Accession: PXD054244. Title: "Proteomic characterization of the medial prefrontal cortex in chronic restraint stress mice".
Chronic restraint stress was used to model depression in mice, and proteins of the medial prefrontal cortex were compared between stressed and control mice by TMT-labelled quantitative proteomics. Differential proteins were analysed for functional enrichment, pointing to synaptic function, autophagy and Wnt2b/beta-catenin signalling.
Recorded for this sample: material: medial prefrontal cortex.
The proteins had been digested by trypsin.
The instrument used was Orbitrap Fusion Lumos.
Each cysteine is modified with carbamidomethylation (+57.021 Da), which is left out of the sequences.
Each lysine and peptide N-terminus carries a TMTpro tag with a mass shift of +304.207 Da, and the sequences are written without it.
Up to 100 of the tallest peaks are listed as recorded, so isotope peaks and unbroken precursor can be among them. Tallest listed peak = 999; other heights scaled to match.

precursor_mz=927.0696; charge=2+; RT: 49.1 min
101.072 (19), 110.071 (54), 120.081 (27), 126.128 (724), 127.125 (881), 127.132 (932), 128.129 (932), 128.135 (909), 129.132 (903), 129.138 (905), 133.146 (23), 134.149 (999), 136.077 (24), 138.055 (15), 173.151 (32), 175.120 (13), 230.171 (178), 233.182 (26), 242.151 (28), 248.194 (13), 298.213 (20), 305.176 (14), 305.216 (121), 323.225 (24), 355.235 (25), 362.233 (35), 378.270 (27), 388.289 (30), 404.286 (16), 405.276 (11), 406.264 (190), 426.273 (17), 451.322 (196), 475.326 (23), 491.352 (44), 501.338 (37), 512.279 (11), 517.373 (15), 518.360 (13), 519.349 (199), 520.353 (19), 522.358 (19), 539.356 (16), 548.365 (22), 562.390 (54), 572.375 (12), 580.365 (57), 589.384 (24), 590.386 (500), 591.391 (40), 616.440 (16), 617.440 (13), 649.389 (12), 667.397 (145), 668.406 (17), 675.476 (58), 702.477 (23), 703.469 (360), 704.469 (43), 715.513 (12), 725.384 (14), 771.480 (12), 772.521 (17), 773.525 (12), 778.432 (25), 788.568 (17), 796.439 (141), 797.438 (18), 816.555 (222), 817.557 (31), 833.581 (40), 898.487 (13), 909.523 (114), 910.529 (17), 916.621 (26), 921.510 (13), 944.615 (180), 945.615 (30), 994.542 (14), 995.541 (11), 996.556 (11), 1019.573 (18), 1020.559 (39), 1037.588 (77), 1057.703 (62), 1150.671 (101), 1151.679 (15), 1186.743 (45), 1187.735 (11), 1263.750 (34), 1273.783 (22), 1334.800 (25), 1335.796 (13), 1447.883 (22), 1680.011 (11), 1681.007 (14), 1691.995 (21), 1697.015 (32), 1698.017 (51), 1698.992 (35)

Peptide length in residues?
Residue count: 11.

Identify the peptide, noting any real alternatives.
TLAILQIESEK
Confidence: 0.99
Could also be: none

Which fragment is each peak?
- immonium Q, 101.072
- tag reporter, 126.128
- tag reporter, 127.125
- tag reporter, 127.132
- tag reporter, 128.129
- tag reporter, 128.135
- tag reporter, 129.132
- tag reporter, 129.138
- tag reporter, 133.146
- tag reporter, 134.149
- LQ internal, 242.151
- LAI internal, 298.213
- whole tag, 305.216
- ILQ internal, 355.235
- a1, 378.270
- b1, 406.264
- AILQ internal, 426.273
- y1, 451.322
- a2, 491.352
- b2-H2O, 501.338
- b2, 519.349
- b2 M+1, 520.353
- a3, 562.390
- b3-H2O, 572.375
- y2, 580.365
- b3, 590.386
- b3 M+1, 591.391
- y3-H2O, 649.389
- y3, 667.397
- y3 M+1, 668.406
- a4, 675.476
- b4, 703.469
- b4 M+1, 704.469
- y4-H2O, 778.432
- y4, 796.439
- y4 M+1, 797.438
- b5, 816.555
- b5 M+1, 817.557
- y5, 909.523
- y5 M+1, 910.529
- a6, 916.621
- b6, 944.615
- b6 M+1, 945.615
- y6-H2O, 1019.573
- y6-NH3, 1020.559
- y6, 1037.588
- b7, 1057.703
- y7, 1150.671
- y7 M+1, 1151.679
- b8, 1186.743
- y8, 1263.750
- b9, 1273.783
- y9, 1334.800
- y9 M+1, 1335.796
- y10, 1447.883

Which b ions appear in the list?
b1, b2, b3, b4, b5, b6, b7, b8 and b9.

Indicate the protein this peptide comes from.
NADH dehydrogenase [ubiquinone] 1 beta subcomplex subunit 5, mitochondrial (Ndufb5, Q9CQH3), residues 136 to 146.

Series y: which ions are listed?
y1, y2, y3, y4, y5, y6, y7, y8, y9 and y10.